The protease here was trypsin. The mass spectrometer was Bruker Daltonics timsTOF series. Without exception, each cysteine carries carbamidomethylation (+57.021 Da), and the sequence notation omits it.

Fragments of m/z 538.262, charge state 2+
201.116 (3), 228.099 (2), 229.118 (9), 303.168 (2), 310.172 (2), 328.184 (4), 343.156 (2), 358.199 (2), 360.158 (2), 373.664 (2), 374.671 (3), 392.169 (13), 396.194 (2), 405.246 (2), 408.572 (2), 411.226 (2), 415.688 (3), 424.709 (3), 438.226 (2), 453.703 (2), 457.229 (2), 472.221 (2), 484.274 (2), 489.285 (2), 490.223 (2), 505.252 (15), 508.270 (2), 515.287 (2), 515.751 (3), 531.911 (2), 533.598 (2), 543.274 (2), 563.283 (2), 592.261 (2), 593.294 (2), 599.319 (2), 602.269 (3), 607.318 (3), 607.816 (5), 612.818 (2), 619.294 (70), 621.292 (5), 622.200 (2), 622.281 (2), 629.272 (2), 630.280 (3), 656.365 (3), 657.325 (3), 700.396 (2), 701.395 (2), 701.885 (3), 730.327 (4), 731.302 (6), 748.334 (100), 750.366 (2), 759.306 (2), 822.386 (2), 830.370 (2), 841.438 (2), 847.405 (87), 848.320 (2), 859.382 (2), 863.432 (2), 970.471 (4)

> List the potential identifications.
DIVENICGR
Estimated confidence: 99%

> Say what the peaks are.
* 748.334 = y6
* 847.405 = y7
* 619.294 = y5
* 505.252 = y4
* 392.169 = y3
* 229.118 = b2
* 731.302 = y6-NH3
* 328.184 = b3
* 730.327 = y6-H2O
* 602.269 = y5-NH3
* 415.688 = y7-NH3++
* 374.671 = y6++
* 310.172 = b3-H2O
* 830.370 = y7-NH3
* 343.156 = VEN internal
* 457.229 = b4